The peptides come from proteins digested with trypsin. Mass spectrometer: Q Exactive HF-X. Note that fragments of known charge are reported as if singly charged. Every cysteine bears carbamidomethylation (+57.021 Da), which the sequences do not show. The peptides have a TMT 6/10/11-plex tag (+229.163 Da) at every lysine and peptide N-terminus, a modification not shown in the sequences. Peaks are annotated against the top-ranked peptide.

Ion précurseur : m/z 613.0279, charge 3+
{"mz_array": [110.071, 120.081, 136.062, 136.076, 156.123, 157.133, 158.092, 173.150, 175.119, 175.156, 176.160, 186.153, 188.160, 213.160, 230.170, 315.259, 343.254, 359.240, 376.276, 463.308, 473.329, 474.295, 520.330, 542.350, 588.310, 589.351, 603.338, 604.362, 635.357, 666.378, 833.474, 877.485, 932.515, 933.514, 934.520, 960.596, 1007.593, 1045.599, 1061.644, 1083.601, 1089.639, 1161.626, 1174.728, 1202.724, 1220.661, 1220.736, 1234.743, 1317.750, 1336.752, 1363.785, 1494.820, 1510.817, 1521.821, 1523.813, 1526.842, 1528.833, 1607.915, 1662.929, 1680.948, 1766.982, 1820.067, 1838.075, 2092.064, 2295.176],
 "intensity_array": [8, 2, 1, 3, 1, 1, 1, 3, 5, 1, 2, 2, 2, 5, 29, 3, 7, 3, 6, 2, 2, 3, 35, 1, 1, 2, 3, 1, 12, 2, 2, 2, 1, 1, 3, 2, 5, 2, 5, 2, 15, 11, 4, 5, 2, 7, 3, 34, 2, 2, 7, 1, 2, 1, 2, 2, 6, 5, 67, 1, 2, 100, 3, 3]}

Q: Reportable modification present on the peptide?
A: Yes, it carries deamidation on N7.

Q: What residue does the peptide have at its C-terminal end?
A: K (lysine).

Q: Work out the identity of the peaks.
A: y1 at 376.276, y2 at 463.308, y3 at 520.330, y4 at 635.357, y6 at 877.485, y7 at 1234.743, y8 at 1363.785, y9 at 1494.820, b1 at 343.254, b2 at 474.295, b3 at 603.338, b4 at 960.596, b5 at 1089.639, b6 at 1202.724, b7 at 1317.750, a1 at 315.259, a5 at 1061.644, a6 at 1174.728, intact tag at 230.170

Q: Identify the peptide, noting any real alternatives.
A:
* LMEKEIN[Deamidated]GSK (prob. 0.99)

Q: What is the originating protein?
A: Atlastin-3 (ATL3, Q6DD88), residues 306 to 315.

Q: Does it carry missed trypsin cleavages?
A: Missed cleavage count: 1; located after K4.

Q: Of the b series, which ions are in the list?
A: b1, b2, b3, b4, b5, b6 and b7.

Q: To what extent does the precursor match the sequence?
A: The theoretical m/z is 613.0285, which gives an error of -0.9 ppm.